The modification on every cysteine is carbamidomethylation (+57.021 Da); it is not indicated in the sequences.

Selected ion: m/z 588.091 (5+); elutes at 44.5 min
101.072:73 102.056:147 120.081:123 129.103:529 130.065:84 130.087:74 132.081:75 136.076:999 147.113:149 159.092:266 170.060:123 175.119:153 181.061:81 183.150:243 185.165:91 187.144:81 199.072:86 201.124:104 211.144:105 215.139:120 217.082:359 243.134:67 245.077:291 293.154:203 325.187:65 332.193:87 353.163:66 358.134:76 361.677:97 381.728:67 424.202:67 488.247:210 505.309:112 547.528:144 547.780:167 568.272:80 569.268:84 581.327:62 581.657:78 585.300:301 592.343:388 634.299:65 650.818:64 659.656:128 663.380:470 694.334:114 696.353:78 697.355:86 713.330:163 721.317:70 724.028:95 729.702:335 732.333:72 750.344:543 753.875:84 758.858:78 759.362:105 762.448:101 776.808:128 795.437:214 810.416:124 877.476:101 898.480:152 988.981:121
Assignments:
y1 +K: 147.11
y4 +TTR: 505.31
y5 +S: 592.34
y6 +A: 663.38
y6^2: 332.19
y7 +V: 762.45
y7^2: 381.73
y8 +D: 877.48
y13^2: 753.88
y14^2 +L: 810.42
y17^2 +NNE: 988.98
y17^3: 659.66
y18^3 +L: 697.36
y19^3 +P: 729.70
b7: 750.34
b8^2 +P: 424.20
y1-18: 129.10
y1-17: 130.09
b6-18: 569.27
b7-18: 732.33
int. PL-28: 183.15
int. PL: 211.14
int. EL-28: 215.14
int. ED-28: 217.08
int. EL: 243.13
int. ED: 245.08
int. PLN: 325.19
int. NNE: 358.13
int. YPLN: 488.25
int. PLNNE: 568.27
Q immonium: 101.07
E immonium: 102.06
Y immonium: 136.08
Top hit: KTGQGDYPLNNELDKEQEDVASTTRK
How sure: highly likely
Molecular formula: C122H198N36O48; Theoretical neutral mass: 2935.4159 Da; Backbone bonds with an ion: 11 of 25; Protein match: E3 UFM1-protein ligase 1 (UFL1, O94874); Observed mass: 2935.419 Da

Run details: Taxon: Homo sapiens. Sample conditions: material: bladder tissue; method: LC-MS/MS, Q Exactive HF. Cleavage enzyme: trypsin. Fragmentation = HCD.